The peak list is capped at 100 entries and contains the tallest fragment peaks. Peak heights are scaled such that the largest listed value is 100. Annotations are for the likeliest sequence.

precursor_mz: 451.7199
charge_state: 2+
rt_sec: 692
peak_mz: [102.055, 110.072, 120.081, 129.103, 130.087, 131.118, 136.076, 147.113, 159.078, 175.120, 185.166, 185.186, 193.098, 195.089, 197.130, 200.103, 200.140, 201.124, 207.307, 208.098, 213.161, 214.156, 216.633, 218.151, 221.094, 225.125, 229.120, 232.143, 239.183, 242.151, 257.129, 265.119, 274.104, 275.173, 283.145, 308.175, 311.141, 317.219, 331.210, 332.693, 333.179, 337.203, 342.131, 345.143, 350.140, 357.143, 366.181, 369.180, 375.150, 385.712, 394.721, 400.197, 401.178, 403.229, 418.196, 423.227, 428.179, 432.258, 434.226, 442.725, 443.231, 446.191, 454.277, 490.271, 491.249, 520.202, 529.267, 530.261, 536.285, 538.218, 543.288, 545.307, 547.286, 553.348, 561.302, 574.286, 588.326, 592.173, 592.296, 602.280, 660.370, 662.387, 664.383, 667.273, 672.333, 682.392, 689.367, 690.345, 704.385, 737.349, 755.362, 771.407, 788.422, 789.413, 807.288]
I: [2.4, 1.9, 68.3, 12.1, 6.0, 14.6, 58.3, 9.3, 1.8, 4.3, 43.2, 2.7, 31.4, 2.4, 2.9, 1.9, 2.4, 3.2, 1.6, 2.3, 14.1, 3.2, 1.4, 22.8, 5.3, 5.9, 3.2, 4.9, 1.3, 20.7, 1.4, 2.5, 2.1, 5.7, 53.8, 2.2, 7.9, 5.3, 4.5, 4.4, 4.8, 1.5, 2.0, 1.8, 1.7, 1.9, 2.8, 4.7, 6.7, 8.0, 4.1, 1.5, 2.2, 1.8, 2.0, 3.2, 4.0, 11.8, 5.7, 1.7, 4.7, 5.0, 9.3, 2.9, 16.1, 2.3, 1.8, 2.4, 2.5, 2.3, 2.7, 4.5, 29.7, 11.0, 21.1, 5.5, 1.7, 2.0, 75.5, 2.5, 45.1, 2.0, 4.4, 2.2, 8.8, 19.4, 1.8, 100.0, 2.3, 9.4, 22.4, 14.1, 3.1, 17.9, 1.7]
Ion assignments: [(147.11, "y_1 +K"), (218.15, "y_2 +A"), (333.18, "y_3 +D"), (434.23, "y_4 +T"), (491.25, "y_5 +G"), (592.30, "y_6 +T"), (755.36, "y_7 +Y"), (311.14, "b_2 +FY"), (129.10, "y_1-H2O"), (130.09, "y_1-NH3"), (200.14, "y_2-H2O"), (201.12, "y_2-NH3"), (574.29, "y_6-H2O"), (737.35, "y_7-H2O"), (369.18, "y_7-H2O++"), (667.27, "b_6-H2O"), (283.15, "a_2"), (274.10, "GTD internal"), (345.14, "GTDA internal"), (375.15, "TGTD internal"), (120.08, "imm. F"), (136.08, "imm. Y")]
Peptide: FYTGTDAK [99%]
Chemical formula: C41H59N9O14; Precursor mass error: +7.9 ppm; Intensity explained: 41%; Cleavages seen: 7 of 7; Protein's organism: Nitratidesulfovibrio vulgaris; Measured neutral mass: 901.425 Da
Looks chimeric with: LVEETVGR [z=2] - y_1 175.12, b_2 213.16, y_2 232.14, y_3 331.21, y_4 432.26, y_5 561.30, y_6 690.35, y_7 789.41

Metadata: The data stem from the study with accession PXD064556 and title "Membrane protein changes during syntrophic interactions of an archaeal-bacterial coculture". Organisms in this study: Nitratidesulfovibrio vulgaris str. Hildenborough and Methanococcus maripaludis S2. Sample conditions: material: whole cells; medium: CCMA medium, anaerobic, 37 °C; time: stationary phase. Peptides were produced with trypsin as the protease. The peptide ions were fragmented by HCD; the mass spectrometer was Orbitrap Exploris 480.